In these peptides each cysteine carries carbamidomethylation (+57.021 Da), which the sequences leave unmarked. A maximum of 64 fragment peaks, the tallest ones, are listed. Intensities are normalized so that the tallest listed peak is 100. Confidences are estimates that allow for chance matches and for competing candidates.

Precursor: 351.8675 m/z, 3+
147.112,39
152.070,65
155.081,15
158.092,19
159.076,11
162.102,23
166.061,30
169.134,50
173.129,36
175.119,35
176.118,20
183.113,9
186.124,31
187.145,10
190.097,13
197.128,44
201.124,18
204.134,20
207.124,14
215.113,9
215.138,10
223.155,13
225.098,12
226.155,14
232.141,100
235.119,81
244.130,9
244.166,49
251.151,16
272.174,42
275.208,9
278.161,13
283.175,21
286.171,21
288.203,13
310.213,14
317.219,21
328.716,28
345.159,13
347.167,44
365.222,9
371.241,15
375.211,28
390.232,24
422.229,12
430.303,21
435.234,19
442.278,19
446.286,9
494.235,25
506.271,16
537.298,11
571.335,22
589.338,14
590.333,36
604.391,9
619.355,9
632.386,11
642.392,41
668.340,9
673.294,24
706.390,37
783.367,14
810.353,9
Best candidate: LPHSLAM(ox)IR
Estimated probability: 90%
Matched intensity: 17% | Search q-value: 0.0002 | Source protein: Peroxisomal bifunctional enzyme (Ehhadh, P07896) | Protein positions: 7-15 | Organism: Rattus norvegicus | Precursor neutral mass: 1052.581 Da | Order not shown by the fragments: L1-P2
Peak assignments:
147.112,39 <unknown>
152.070,65 <unknown>
155.081,15 <unknown>
158.092,19 <y1-NH3>
159.076,11 <unknown>
162.102,23 <unknown>
166.061,30 <unknown>
169.134,50 <unknown>
173.129,36 <unknown>
175.119,35 <y1>
176.118,20 <unknown>
183.113,9 <unknown>
186.124,31 <unknown>
187.145,10 <unknown>
190.097,13 <unknown>
197.128,44 <unknown>
201.124,18 <unknown>
204.134,20 <unknown>
207.124,14 <unknown>
215.113,9 <unknown>
215.138,10 <unknown>
223.155,13 <unknown>
225.098,12 <unknown>
226.155,14 <unknown>
232.141,100 <unknown>
235.119,81 <unknown>
244.130,9 <unknown>
244.166,49 <unknown>
251.151,16 <unknown>
272.174,42 <unknown>
275.208,9 <unknown>
278.161,13 <unknown>
283.175,21 <unknown>
286.171,21 <unknown>
288.203,13 <y2>
310.213,14 <unknown>
317.219,21 <unknown>
328.716,28 <unknown>
345.159,13 <unknown>
347.167,44 <unknown>
365.222,9 <unknown>
371.241,15 <y3-CH4SO>
375.211,28 <unknown>
390.232,24 <y7-CH4SO^2>
422.229,12 <y7^2>
430.303,21 <unknown>
435.234,19 <b4>
442.278,19 <y4-CH4SO>
446.286,9 <unknown>
494.235,25 <unknown>
506.271,16 <y4>
537.298,11 <unknown>
571.335,22 <unknown>
589.338,14 <unknown>
590.333,36 <unknown>
604.391,9 <unknown>
619.355,9 <b6>
632.386,11 <unknown>
642.392,41 <y6-CH4SO>
668.340,9 <unknown>
673.294,24 <unknown>
706.390,37 <y6>
783.367,14 <unknown>
810.353,9 <unknown>

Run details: Species: Rattus norvegicus. The sample: strain: Sprague-Dawley; material: liver; treatment: none (standard diet alone); dose: 0 mg/kg body weight; medium: standard diet; time: 12 weeks. For digestion, trypsin was used. Data were collected with HCD fragmentation on Q Exactive.